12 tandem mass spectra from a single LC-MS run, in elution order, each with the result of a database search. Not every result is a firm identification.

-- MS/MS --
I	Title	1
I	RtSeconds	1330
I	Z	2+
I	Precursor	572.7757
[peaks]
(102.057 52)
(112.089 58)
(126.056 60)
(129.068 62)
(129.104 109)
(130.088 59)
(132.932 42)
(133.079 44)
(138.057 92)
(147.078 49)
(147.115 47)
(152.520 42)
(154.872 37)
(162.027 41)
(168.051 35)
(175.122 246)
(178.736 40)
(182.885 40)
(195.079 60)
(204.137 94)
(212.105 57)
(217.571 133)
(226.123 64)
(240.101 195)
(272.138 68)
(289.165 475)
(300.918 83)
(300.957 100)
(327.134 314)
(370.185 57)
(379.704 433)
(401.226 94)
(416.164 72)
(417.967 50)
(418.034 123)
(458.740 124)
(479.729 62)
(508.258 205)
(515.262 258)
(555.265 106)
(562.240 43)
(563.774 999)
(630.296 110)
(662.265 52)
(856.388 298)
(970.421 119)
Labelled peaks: -
Proposed sequence: unidentified

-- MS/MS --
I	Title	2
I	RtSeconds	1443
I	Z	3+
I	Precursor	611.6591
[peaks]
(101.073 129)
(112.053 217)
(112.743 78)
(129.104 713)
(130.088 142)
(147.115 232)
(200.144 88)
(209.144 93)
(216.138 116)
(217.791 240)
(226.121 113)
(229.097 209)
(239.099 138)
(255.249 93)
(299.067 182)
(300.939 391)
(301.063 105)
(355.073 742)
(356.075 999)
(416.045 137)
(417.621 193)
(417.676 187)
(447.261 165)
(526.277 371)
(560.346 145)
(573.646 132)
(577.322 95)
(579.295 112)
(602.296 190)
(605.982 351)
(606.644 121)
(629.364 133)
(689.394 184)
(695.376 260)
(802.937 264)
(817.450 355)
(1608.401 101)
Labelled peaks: [(129.104, "y1-H2O"), (817.450, "y7"), (605.982, "precursor-NH3^3"), (802.937, "y14^2"), (695.376, "y12^2"), (147.115, "y1"), (229.097, "b2"), (689.394, "y6"), (447.261, "y4"), (560.346, "y5"), (130.088, "y1-NH3"), (573.646, "y15^3"), (101.073, "imm. Q"), (200.144, "y2-H2O")]
Proposed sequence: NNSKSEVEKQEITQAK
Reliability: high
Precursor error: +15.2 ppm | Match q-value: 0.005

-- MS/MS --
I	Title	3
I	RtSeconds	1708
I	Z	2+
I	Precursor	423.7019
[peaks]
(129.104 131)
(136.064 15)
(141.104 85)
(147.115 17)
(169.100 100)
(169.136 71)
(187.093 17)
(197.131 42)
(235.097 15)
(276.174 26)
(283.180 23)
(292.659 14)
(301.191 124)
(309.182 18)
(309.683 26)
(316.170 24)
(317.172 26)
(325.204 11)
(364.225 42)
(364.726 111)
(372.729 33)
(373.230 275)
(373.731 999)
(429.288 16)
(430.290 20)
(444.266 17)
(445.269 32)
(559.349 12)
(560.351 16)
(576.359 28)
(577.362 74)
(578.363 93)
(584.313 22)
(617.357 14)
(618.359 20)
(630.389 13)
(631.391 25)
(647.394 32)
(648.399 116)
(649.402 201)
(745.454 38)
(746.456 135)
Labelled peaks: -
Proposed sequence: none found

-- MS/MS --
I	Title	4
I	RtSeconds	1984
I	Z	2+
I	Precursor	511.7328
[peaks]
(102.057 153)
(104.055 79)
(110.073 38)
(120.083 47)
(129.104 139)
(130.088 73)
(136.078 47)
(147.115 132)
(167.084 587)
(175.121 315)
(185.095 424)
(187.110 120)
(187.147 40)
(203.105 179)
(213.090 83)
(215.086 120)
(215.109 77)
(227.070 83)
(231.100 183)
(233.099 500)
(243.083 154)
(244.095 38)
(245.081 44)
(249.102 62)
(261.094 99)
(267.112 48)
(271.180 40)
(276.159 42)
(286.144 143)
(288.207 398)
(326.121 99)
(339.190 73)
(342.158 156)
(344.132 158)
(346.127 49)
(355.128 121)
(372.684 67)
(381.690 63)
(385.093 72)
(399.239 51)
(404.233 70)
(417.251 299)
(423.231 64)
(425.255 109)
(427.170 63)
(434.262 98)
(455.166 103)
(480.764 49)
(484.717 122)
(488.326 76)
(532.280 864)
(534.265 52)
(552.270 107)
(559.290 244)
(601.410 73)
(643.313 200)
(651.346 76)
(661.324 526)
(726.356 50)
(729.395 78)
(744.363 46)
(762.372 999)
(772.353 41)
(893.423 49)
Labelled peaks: [(762.372, "y6"), (532.280, "y4"), (661.324, "y5"), (233.099, "a2"), (288.207, "y2"), (175.121, "y1"), (417.251, "y3"), (643.313, "y5-H2O"), (231.100, "int. TE"), (203.105, "int. TE-CO"), (344.132, "b3-H2O"), (243.083, "b2-H2O"), (102.057, "a1"), (261.094, "b2"), (213.090, "int. TE-H2O"), (227.070, "int. ED-H2O"), (104.055, "imm. M"), (372.684, "y6-H2O^2"), (381.690, "y6^2"), (399.239, "y3-H2O"), (893.423, "y7"), (346.127, "int. TED"), (744.363, "y6-H2O"), (245.081, "int. ED"), (271.180, "y2-NH3")]
Proposed sequence: EMTEDELR
Reliability: very high
Precursor error: +12.1 ppm | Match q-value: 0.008

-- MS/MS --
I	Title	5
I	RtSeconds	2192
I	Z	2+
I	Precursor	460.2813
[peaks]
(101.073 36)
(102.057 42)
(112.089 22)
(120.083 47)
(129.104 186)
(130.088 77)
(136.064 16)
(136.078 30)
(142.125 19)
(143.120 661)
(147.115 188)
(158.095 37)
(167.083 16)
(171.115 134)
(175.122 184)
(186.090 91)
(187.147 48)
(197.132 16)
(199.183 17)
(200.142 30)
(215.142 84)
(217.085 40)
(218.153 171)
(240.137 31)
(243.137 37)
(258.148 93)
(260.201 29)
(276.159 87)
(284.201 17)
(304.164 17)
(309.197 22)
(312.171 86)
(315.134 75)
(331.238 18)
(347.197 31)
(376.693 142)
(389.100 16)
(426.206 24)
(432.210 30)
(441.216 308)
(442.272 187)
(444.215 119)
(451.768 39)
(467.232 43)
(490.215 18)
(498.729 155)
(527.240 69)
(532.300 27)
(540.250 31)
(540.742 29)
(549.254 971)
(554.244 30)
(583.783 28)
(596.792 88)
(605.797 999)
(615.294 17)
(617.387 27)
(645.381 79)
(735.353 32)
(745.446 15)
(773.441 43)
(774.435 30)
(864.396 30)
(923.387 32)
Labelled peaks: [(147.115, "y1"), (129.104, "y1-H2O"), (218.153, "y2"), (258.148, "y5-NH3^2"), (130.088, "y1-NH3"), (773.441, "b7"), (451.768, "precursor-NH3^2"), (243.137, "b4-NH3^2"), (200.142, "y2-H2O"), (774.435, "y7-NH3"), (331.238, "y3"), (745.446, "a7")]
Proposed sequence: KMKNSLAK
Reliability: moderate

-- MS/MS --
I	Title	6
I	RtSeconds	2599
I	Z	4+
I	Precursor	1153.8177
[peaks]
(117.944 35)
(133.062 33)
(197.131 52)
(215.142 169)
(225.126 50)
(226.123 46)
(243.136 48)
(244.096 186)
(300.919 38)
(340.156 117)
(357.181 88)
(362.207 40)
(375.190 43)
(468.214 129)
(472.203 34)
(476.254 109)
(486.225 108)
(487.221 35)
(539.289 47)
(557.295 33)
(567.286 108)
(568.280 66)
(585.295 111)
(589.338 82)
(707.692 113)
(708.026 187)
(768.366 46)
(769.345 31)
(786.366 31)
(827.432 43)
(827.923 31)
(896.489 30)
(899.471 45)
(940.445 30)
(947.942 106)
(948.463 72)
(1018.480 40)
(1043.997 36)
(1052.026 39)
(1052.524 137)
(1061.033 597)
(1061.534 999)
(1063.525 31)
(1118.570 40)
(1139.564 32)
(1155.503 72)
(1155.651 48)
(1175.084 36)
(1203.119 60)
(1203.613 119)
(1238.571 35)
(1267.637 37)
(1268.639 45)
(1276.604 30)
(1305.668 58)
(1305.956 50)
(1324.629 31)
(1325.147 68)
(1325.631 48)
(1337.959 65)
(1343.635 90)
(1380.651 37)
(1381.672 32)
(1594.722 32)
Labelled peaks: -
Proposed sequence: unknown

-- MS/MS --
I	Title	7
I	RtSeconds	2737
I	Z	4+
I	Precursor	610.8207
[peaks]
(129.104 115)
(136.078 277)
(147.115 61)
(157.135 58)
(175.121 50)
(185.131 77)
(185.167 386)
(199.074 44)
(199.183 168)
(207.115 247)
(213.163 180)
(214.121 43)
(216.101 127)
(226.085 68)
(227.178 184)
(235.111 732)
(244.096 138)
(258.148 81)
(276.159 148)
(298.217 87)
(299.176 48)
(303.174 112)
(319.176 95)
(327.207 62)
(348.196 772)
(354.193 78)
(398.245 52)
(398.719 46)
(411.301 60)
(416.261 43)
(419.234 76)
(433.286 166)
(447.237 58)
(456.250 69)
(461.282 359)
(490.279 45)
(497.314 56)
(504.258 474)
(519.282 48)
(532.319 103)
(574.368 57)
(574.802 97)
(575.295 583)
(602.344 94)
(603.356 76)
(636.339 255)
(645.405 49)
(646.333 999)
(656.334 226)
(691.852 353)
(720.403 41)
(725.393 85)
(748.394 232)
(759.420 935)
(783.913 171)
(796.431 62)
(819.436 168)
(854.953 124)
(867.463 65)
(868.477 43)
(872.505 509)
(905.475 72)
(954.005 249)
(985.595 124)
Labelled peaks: -
Proposed sequence: no confident match

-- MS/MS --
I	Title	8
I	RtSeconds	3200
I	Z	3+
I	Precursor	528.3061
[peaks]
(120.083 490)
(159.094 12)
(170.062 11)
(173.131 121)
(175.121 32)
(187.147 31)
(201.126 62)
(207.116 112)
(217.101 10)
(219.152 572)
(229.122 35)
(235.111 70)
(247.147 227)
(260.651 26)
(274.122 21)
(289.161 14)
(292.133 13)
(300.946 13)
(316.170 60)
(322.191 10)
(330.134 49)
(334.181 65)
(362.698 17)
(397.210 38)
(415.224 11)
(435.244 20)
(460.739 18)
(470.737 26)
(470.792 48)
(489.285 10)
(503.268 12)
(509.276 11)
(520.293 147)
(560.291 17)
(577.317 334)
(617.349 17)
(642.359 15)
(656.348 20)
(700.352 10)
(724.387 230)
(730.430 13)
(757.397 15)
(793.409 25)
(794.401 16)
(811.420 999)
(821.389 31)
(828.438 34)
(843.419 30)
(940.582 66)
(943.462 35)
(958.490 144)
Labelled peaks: [(173.131, "a2"), (201.126, "b2"), (470.792, "y8^2"), (397.210, "b4-H2O"), (175.121, "y1"), (617.349, "y5"), (642.359, "y11^2"), (730.430, "y6"), (415.224, "b4"), (489.285, "y4")]
Proposed sequence: SLVDDIPLIQGEKR
Reliability: high
Precursor error: +15.0 ppm | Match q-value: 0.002
Probable co-eluting peptide: VFSFGPTFR (2+), giving b2 247.147, y2 322.191, b3 334.181, y4 520.293, y5 577.317, y6 724.387, y7 811.420, y8 958.490

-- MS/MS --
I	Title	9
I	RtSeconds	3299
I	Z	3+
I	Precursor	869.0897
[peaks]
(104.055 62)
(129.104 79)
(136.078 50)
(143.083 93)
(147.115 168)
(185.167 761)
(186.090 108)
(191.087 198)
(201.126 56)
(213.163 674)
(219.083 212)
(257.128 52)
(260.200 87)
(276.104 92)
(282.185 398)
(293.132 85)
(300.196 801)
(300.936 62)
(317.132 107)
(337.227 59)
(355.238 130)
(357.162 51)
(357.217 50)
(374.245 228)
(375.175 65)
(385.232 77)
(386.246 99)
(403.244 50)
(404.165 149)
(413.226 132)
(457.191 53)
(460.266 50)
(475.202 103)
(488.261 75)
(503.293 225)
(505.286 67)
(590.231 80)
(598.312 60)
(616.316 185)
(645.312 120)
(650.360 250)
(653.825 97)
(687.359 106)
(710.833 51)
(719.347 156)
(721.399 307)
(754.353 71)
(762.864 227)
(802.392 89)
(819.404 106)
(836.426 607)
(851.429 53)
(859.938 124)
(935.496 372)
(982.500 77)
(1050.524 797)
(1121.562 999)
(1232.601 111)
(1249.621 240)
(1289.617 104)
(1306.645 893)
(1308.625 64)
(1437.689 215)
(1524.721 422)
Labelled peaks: -
Proposed sequence: unknown

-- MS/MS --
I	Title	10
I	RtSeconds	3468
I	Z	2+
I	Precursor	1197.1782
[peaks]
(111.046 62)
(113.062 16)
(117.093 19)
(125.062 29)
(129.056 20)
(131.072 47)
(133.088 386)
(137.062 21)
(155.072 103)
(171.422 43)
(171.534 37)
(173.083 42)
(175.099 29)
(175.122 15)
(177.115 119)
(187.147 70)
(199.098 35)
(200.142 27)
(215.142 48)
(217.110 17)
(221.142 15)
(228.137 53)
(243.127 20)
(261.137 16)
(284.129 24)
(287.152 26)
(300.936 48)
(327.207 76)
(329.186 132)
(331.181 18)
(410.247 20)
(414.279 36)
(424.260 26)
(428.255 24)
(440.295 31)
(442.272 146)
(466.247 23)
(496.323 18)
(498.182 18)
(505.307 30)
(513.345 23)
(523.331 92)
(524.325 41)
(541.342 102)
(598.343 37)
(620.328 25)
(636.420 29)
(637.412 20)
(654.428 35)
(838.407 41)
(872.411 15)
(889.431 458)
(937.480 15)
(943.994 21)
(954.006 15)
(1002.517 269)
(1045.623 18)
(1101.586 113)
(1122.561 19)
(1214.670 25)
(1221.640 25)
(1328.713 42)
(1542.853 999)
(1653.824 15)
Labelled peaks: -
Proposed sequence: none found

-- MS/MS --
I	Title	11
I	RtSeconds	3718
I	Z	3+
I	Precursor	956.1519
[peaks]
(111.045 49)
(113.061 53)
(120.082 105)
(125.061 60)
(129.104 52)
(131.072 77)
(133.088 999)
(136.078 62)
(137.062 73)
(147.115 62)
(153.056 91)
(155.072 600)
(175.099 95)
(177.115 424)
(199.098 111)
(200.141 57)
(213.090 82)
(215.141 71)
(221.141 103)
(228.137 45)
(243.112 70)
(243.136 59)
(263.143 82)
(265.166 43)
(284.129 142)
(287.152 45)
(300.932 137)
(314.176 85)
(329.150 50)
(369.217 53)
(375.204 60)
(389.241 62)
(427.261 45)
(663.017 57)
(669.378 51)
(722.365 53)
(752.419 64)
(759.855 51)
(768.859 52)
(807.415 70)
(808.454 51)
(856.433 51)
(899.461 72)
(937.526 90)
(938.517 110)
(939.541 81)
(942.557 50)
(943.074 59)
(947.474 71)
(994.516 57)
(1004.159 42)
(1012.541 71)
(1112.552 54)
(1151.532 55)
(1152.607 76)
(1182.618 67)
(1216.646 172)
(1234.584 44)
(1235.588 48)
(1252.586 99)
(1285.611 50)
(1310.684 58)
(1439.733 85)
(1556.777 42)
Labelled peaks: [(1216.646, "y10"), (120.082, "imm. F"), (899.461, "y7"), (1012.541, "y8"), (752.419, "y6"), (147.115, "y1"), (389.241, "y3"), (136.078, "imm. Y"), (994.516, "y8-H2O"), (1112.552, "y19^2"), (129.104, "y1-H2O")]
Proposed sequence: TDNLQANHQMTPDAIGFIM[Oxidation]SYLIEK
Reliability: moderate
Probable co-eluting peptide: ESGSIEQDADIVAFLYR (2+), giving y5 669.378, y10 1182.618, y11 1310.684, y12 1439.733

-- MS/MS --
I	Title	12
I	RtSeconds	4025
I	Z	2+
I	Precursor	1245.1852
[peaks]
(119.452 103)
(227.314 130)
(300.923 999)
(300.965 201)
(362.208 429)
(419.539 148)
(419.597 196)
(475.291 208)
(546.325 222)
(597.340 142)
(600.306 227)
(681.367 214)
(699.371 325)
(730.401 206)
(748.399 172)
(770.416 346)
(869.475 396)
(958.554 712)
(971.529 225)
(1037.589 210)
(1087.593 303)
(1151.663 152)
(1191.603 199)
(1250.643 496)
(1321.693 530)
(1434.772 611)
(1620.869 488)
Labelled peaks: -
Proposed sequence: unknown

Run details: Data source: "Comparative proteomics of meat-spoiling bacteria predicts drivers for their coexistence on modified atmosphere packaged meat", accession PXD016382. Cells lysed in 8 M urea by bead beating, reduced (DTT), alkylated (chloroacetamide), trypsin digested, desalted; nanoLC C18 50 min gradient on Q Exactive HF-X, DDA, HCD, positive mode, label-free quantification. Recorded for this sample: material: bacterial cells; medium: meat simulation medium; time: exponential growth phase. Peptides were generated by digestion with trypsin. Tandem mass spectra were obtained on Q Exactive HF-X by means of HCD fragmentation.